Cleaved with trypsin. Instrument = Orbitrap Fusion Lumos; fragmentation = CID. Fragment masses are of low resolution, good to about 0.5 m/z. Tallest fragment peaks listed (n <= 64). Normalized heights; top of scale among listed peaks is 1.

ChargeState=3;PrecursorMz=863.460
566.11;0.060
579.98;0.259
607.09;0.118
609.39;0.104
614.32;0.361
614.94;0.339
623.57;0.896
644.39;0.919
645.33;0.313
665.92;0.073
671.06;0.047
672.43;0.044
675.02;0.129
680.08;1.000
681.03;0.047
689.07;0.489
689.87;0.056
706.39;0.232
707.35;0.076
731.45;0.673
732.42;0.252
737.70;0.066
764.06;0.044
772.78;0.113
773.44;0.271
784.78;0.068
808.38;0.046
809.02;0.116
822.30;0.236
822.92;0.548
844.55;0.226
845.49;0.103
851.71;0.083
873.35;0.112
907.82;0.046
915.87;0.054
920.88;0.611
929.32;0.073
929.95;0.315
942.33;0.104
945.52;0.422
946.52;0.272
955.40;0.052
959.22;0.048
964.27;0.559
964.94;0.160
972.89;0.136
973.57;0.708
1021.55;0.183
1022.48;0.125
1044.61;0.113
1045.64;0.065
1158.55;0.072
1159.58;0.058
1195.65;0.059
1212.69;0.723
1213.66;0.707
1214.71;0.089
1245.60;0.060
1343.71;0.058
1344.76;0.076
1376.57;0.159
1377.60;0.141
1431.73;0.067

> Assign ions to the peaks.
y4	644.39
y5	731.45
y6	844.55
y7	945.52
y8	1044.61
y10	1212.69
y10^2+	607.09
y11	1343.71
y11^2+	672.43
y16^2+	942.33
b4	706.39
b8	1158.55
b8^2+	579.98
b9	1245.60
b9^2+	623.57
b10	1376.57
b10^2+	689.07
b12^2+	772.78
b13^2+	822.30
b14^2+	873.35
b15^2+	929.95
b16^2+	972.89
y10-NH3	1195.65
b12-H2O^2+	764.06
b7 or b17^2+	1021.55
y4 M+1	645.33
b4 M+1	707.35
y5 M+1	732.42
y6 M+1	845.49
y7 M+1	946.52
y8 M+1	1045.64
b8 M+1	1159.58
b10 M+1	1377.60

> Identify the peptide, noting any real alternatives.
1. [+229.1629]-YIAEPSMHSMPAVTLSPNGK[+229.1629]	0.99

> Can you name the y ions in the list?
y4, y5, y6, y7, y8, y10, y11 and y16.

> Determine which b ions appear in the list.
b4, b8, b9, b10, b12, b13, b14, b15 and b16.

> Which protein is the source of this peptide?
Pre-mRNA-processing factor 17 (CDC40, O60508), residues 455 to 474.

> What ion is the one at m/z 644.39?
The peak at m/z 644.39 is the ion y4, which here means the last 4 residues (PNGK), charge 1+.